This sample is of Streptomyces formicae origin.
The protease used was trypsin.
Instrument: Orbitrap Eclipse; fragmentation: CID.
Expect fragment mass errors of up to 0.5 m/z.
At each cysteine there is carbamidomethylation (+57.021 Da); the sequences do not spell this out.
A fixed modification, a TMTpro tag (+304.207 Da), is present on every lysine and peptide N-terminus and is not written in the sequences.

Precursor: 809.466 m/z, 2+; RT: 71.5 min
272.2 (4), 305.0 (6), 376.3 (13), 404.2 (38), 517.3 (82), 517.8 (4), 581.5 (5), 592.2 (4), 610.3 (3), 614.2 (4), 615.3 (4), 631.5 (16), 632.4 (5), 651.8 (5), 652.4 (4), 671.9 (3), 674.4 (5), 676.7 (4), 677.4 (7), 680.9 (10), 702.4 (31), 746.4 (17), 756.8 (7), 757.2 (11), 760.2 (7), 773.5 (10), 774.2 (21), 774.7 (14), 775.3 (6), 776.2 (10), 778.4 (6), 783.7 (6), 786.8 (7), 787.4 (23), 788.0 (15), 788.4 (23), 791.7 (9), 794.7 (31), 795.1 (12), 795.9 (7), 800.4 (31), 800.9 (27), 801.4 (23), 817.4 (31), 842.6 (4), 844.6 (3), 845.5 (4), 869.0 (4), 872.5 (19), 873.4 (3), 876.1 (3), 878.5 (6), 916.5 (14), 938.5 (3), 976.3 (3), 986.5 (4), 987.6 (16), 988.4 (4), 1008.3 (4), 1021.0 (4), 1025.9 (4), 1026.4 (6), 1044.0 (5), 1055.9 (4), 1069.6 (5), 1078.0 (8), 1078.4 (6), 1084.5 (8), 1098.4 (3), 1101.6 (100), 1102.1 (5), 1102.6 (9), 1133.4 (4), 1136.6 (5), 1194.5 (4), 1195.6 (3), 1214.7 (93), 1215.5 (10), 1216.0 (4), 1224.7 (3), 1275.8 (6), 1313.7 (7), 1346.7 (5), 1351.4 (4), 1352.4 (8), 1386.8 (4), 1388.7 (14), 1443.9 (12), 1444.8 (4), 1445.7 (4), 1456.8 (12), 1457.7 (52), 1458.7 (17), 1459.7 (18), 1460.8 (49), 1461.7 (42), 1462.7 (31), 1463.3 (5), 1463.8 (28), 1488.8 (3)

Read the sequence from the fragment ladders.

Precursor (2+) at m/z 809.466: neutral mass 1616.917 Da.

y ions read from the C-terminal end; the starting point is water plus a proton (19.018):
y 517.3: +498.3 = an unresolved gap
y 746.4: +229.1 = a gap that may be D + N, or Q + T (this step gives no order)
y 817.4: +71.0 = A
y 916.5: +99.1 = V
y 987.6: +71.1 = A
y 1101.6: +114.0 = N
y 1214.7: +113.1 = L/I
How far from the last y ion to MH+? 403.2 = V with the terminal +304.21

Starting from a proton (1.007), the b series reads from the N-terminus:
b 631.5: +630.5 = maybe Y + Y, after taking off the terminal +304.21
b 702.4: +70.9 = A
b 872.5: +170.1 = a gap that may be A + V, or G + L/I (this step gives no order)
b 986.5: +114.0 = maybe N, or G + G
b 1443.9: +457.4 = an unresolved gap
Gap from the last b ion to MH+ - H2O: 156.0 = R

The complement of y 517.3 lies 115.1 from b 986.5: D
The complement of y 517.3 lies 342.3 from b 1443.9: a gap that may be R + W (this step gives no order)

These steps get as far as VLNAVA(114.0 Da)D(342.3 Da)R, leaving the gaps open. L stands for leucine or isoleucine, which have the same mass.

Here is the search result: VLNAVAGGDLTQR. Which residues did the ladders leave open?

114.0: GG, 114.043 by calculation
342.3: LTQ, 342.190 by calculation
Total: 1616.917 Da calculated, 1616.917 Da from the precursor.

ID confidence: 99%
Peaks accounted for:
ion	m/z
a1	376.3
y3 or b1	404.2
y4	517.3
b3	631.5
a4	674.4
b4	702.4
y7	746.4
a5	773.5
precursor-H2O^2+	800.4
y8	817.4
b6	872.5
b6 iso1	873.4
y9	916.5
b8	986.5
y10	987.6
y10 iso1	988.4
y11	1101.6
y12	1214.7
y12 iso1	1215.5
b12	1443.9
b12 iso1	1444.8